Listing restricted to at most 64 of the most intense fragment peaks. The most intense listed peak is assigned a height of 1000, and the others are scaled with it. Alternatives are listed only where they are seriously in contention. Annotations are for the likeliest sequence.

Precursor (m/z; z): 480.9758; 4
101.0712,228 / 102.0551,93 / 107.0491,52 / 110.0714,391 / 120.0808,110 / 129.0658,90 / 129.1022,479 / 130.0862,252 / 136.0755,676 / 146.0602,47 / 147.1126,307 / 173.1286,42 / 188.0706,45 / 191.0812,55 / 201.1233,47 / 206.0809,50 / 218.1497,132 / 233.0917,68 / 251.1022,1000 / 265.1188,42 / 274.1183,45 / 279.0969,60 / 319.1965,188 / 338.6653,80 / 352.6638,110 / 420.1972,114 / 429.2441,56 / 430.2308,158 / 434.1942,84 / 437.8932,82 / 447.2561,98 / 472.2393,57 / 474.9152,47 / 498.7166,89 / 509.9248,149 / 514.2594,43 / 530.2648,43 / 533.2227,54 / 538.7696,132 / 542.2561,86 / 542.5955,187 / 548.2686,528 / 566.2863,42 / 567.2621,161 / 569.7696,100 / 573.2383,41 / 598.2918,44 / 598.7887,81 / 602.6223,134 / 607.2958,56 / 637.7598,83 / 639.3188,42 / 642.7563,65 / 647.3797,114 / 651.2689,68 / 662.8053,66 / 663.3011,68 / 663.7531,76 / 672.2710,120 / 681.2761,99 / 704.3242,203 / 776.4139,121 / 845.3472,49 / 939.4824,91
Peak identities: 147.1126 y1 +K | 218.1497 y2 +A | 319.1965 y3 +T | 447.2561 y4 +Q | 776.4139 y7 +ESL | 939.4824 y8 +Y | 538.7696 y9(2+) +H | 607.2958 y10(2+) +H | 509.9248 y13(3+) +SAR | 548.2686 y14(3+) +D | 602.6223 y15(3+) +Y | 279.0969 b2 +DY | 845.3472 b7 | 573.2383 b9(2+) +HY | 637.7598 b10(2+) +E | 681.2761 b11(2+) +S | 129.1022 y1-H2O | 130.0862 y1-NH3 | 201.1233 y2-NH3 | 429.2441 y4-H2O | 430.2308 y4-NH3 | 530.2648 y9-NH3(2+) | 598.2918 y10-H2O(2+) | 598.7887 y10-NH3(2+) | 672.2710 b11-H2O(2+) | 251.1022 a2 | 101.0712 immonium Q | 102.0551 immonium E | 110.0714 immonium H | 136.0755 immonium Y
Matches: {"DYDSARHHYESLQTAK": "99%"}
Modified residues: none
Calculated monoisotopic mass: 1919.8762 Da
Error: -1.1 ppm
Share of listed intensity explained: 69%
Backbone bonds with an ion: 13 of 15
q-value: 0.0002
From protein: Myc box-dependent-interacting protein 1 (BIN1, O00499)
Location: 149-164
Taxon: Homo sapiens
Precursor neutral mass: 1919.874 Da
Specificity: one end was not made by the enzyme

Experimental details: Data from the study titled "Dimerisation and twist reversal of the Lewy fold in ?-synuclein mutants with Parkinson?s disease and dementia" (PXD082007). The sample was prepared from Homo sapiens. Proteolysis was carried out with trypsin. Fragmentation = HCD.